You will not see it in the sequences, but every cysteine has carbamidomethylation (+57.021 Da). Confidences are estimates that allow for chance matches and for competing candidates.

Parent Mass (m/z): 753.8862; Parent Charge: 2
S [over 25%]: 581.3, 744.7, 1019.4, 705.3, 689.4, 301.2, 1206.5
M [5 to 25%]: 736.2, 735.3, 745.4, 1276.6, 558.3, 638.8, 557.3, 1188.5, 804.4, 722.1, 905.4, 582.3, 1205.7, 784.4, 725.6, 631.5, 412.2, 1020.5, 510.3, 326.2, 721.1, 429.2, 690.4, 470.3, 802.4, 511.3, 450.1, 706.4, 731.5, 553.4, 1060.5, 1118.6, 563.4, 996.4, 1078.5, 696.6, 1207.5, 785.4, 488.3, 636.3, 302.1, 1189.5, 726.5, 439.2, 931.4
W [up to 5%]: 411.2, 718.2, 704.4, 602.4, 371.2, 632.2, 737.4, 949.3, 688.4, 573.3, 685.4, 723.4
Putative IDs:
- VMASVNTVFEQPGK: 0.99
PTMs: none; Error: +2.0 ppm; Explained intensity: 53%; Observed mass: 1505.758 Da
Annotation:
- precursor-H2O++, 744.7
- y9, 1019.4
- y6, 705.3
- y3, 301.2
- b11, 1206.5
- y12, 1276.6
- y5, 558.3
- y12++, 638.8
- b11-H2O or y11-NH3, 1188.5
- y7, 804.4
- y8, 905.4
- y11, 1205.7
- b8-H2O, 784.4
- y4-NH3, 412.2
- y9 iso1, 1020.5
- y9++, 510.3
- y4, 429.2
- b5-H2O, 470.3
- b8, 802.4
- y6 iso1, 706.4
- b10-H2O, 1060.5
- y10, 1118.6
- b10, 1078.5
- b11 iso1, 1207.5
- b5, 488.3
- b3, 302.1
- b9-H2O, 931.4
- y4-H2O, 411.2
- y13++, 704.4
- b6, 602.4
- b4-H2O, 371.2
- y6-NH3, 688.4
- b7-H2O, 685.4

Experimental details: Fragment spectra were generated by CID and measured on Orbitrap Fusion ETD. Fragment tolerance: 0.5 m/z. No biological sample was used; the peptides were synthesised.